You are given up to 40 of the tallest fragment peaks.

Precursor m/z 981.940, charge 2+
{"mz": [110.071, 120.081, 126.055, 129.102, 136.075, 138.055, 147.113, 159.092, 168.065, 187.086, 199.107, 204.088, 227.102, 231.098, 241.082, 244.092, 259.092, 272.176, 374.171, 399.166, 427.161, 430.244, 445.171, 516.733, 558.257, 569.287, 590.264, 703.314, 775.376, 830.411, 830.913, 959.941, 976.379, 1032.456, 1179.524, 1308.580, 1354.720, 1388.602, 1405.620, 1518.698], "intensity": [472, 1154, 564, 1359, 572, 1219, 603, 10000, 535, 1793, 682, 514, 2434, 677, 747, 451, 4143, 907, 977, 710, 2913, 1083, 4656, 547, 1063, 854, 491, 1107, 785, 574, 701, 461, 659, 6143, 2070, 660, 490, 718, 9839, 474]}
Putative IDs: {"EEWLPEFPC(cam)GNSSPWK": "99%"}
Molecular formula: C90H123N21O27S | Theoretical neutral mass: 1961.8618 Da | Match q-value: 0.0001 | Stretches of unproven order: P5-E6, P8-C9, G10-S13, P14-W15
Assigned peaks: 159.09 [imm. W], 1405.62 [y(12)], 1032.46 [y(9)], 445.17 [b(3)], 259.09 [b(2)], 427.16 [b(3)-H2O], 227.10 [int PE], 1179.52 [y(10)], 129.10 [y(1)-H2O], 120.08 [imm. F], 703.31 [y(12)++], 430.24 [y(3)], 558.26 [b(4)], 374.17 [int PEF], 775.38 [y(7)], 241.08 [b(2)-H2O], 1388.60 [y(12)-NH3], 199.11 [int PE-CO], 231.10 [a(2)], 147.11 [y(1)], 516.73 [y(9)++], 590.26 [y(10)++], 1518.70 [y(13)]

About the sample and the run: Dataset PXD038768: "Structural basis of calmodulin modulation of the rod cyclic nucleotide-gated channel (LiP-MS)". Taxonomy: Bos taurus. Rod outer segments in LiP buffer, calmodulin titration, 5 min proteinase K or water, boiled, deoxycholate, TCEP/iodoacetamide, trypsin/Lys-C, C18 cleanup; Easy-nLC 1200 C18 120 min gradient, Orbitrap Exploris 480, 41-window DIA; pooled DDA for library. Conditions of this sample: material: rod outer segment membranes. Protease: trypsin. The spectra come from Orbitrap Exploris 480, and fragmentation was by HCD.